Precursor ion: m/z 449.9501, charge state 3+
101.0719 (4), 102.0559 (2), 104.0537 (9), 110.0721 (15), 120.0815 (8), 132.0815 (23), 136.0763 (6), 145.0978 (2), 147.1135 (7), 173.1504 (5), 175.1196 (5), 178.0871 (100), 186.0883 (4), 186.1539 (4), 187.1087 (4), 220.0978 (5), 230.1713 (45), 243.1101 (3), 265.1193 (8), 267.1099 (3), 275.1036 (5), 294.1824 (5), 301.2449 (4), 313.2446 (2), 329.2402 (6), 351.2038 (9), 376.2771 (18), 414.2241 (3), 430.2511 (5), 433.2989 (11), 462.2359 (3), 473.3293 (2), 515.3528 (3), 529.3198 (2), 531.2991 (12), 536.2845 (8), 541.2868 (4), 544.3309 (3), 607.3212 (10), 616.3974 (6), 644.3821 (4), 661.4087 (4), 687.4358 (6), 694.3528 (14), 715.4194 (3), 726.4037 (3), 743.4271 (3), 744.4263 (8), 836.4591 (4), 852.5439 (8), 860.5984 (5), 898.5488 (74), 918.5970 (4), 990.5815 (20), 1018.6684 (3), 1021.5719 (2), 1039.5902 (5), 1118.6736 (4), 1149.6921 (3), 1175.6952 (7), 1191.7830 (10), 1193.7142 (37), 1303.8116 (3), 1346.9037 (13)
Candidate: (tmt)-AETIATRK(tmt)
Probability: 90%
Modified residues: a TMT 6/10/11-plex tag on the N-terminus and a TMT 6/10/11-plex tag on K8
Theoretical neutral mass: 1346.8287 Da
Mass error: -0.2 ppm
Cleavages seen: 5 of 7
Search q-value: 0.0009
Source protein: Transketolase (tktA, Q0K6Z9)
Residues: 364-371
Taxon: Cupriavidus necator
Precursor neutral mass: 1346.828 Da
Fragment annotation:
376.2771: y1+ +K(tmt)
918.5970: y6+
430.2511: b2+ +(tmt)-AE
531.2991: b3+ +T
644.3821: b4+ +I
715.4194: b5+ +A
515.3528: y2-NH3+
616.3974: y3-NH3+
687.4358: y4-NH3+
102.0559: immonium E
230.1713: cleaved tag

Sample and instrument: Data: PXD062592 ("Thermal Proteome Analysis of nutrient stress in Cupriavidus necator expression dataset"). Sample from Cupriavidus necator H16. Recorded for this sample: strain: H16; material: cells. Enzyme: trypsin. Spectra from Q Exactive. Note that fragments of known charge are reported as if singly charged.